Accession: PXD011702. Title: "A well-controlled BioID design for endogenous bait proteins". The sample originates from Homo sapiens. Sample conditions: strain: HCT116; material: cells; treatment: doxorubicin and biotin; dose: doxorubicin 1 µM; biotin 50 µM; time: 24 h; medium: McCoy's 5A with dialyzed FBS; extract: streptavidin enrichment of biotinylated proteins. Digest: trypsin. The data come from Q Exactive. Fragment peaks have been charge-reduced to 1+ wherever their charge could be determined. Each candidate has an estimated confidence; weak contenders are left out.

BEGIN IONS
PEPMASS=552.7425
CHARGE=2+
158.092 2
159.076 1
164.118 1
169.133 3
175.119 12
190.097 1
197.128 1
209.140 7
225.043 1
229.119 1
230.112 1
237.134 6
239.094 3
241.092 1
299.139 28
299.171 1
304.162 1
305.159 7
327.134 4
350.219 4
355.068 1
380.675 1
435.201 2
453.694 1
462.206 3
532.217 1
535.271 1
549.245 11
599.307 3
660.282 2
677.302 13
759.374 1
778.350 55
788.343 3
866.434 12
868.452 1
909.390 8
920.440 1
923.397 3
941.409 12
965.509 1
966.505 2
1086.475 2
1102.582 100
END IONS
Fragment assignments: 175.119 is y1 | 304.162 is y2 | 435.201 is y3 | 549.245 is y4 | 677.302 is y5 | 778.350 is y6 | 941.409 is y7 | 327.134 is b2 | 158.092 is y1-NH3 | 532.217 is y4-NH3 | 660.282 is y5-NH3 | 380.675 is y6-H2O++ | 923.397 is y7-H2O | 462.206 is y7-H2O++ | 299.139 is a2 | 230.112 is int TQ
Peptide candidates:
#1 YYTQNMER: 0.99
Modifications: none | Elemental formula: C47H69N13O16S | Theoretical neutral mass: 1103.4706 Da | Precursor mass error: -0.1 ppm | Explained intensity: 46% | Bond coverage: 7 of 7 | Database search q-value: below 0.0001 | Organism: Homo sapiens | Order not fixed by the main ion series: none